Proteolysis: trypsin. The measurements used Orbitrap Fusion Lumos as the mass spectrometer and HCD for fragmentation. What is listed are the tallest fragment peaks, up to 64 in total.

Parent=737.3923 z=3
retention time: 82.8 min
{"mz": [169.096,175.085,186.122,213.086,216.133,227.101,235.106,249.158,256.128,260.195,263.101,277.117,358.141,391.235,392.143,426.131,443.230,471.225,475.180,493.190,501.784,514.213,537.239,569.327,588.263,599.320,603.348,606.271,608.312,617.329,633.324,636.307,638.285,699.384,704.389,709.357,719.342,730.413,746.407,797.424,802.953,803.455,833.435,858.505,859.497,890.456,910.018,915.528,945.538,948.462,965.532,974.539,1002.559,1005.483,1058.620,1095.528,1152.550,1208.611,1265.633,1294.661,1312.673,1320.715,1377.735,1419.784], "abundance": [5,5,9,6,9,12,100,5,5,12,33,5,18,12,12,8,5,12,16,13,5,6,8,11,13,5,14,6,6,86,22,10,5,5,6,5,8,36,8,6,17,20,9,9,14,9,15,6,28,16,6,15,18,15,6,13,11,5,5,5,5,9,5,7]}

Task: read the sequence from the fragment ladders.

Precursor record: m/z 737.3923 | charge 3+ | neutral mass 2209.155 Da.

In the y series, reading runs from the C-terminus and begins at water plus a proton (19.018):
y2 260.195: +241.177 = perhaps K + L/I (order unknown)
y3 391.235: +131.040 = M
y5 617.329: +226.094 = perhaps E + P (order unknown)
y6 730.413: +113.084 = L/I
y7 858.505: +128.092 = K
y8 945.538: +87.033 = S
y9 1058.620: +113.082 = L/I
y11 1320.715: +262.095 = perhaps D + F, or M + M (order unknown)
y12 1419.784: +99.069 = V
Gap between the last y ion and the whole peptide (MH+): 790.38 = a stretch that the mass alone does not identify

Stepping through the b ions from the N-terminus, beginning from a proton (1.007):
b2 263.101: +262.094 = perhaps D + F, or M + M (order unknown)
b3 392.143: +129.042 = E
b4 493.190: +101.047 = T
b5 606.271: +113.081 = L/I
b7 890.456: +284.185 = perhaps K + R (order unknown)
b8 1005.483: +115.027 = D
b9 1152.550: +147.067 = F
b10 1265.633: +113.083 = L/I

Joining the ladders at b 606.271 and y 1419.784: 185.11 = K(+57.02)

These singly charged ions give only part of the sequence: <gap 262.094>ETLK[+57.0215]VDFLSKL<gap 226.094>M<gap 241.177>. Each L may be isoleucine.

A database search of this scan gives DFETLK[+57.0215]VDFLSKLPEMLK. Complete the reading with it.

The gap of 262.094 is DF, calculated 262.095.
The gap of 226.094 is PE, calculated 226.095.
The gap of 241.177 is LK, calculated 241.179.
The whole peptide comes to 2209.170 Da, against 2209.155 measured.

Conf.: 90%
Marked peaks: 216.133 = internal SK | 227.101 = internal PE | 235.106 = a2 | 260.195 = y2 | 263.101 = b2 | 277.117 = internal FE | 358.141 = internal PEM | 391.235 = y3 | 392.143 = b3 | 471.225 = internal LPEM | 475.180 = b4-H2O | 493.190 = b4 | 588.263 = b5-H2O | 599.320 = y5-H2O | 603.348 = y10(2+) | 606.271 = b5 | 617.329 = y5 | 633.324 = b10(2+) | 730.413 = y6 | 797.424 = b13(2+) | 802.953 = y13(2+) | 803.455 = y13(2+) isotope | 858.505 = y7 | 859.497 = y14(2+) | 890.456 = b7 | 910.018 = y15(2+) | 945.538 = y8 | 965.532 = y16-H2O(2+) | 974.539 = y16(2+) | 1005.483 = b8 | 1058.620 = y9 | 1152.550 = b9 | 1265.633 = b10 | 1320.715 = y11 | 1419.784 = y12